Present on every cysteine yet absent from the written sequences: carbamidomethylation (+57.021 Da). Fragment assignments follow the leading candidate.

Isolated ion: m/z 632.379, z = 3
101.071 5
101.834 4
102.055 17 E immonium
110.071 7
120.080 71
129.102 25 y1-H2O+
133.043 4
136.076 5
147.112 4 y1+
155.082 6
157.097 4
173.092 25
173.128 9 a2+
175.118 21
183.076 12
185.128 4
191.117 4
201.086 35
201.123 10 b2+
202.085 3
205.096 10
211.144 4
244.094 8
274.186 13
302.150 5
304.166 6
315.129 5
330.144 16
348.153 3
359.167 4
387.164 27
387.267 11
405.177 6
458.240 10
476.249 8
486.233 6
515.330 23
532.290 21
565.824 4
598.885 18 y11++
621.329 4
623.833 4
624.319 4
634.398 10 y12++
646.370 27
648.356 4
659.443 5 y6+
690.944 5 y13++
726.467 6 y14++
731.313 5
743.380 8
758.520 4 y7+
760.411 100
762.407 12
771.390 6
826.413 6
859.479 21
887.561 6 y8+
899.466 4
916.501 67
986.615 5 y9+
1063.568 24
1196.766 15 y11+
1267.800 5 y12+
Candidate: LSNEALAPLVEVALKLSK
Match probability: 90%
Other contenders: none
Mods: none
Chemical formula: C86H151N21O26
Calculated monoisotopic mass: 1894.1139 Da
Bonds covered: 10 of 17
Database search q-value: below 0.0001
Order taken from the database: L1-S2, N3-E4, P8-L9, A13-S17
Probably co-isolated: EAFGVNMQIVR (2+, m/z 632.33): 175.118 [y1+], 201.086 [b2+], 274.186 [y2+], 348.153 [b3+], 405.177 [b4+], 515.330 [y4+], 646.370 [y5+], 760.411 [y6+], 859.479 [y7+], 916.501 [y8+], 1063.568 [y9+]

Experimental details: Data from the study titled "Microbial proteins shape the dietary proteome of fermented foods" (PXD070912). The sample: material: tempeh; extract: SDS lysate, S-Trap tryptic peptides. The protein sample was treated with trypsin for digestion. The instrument in this experiment was Orbitrap Exploris 480; ions were fragmented by HCD.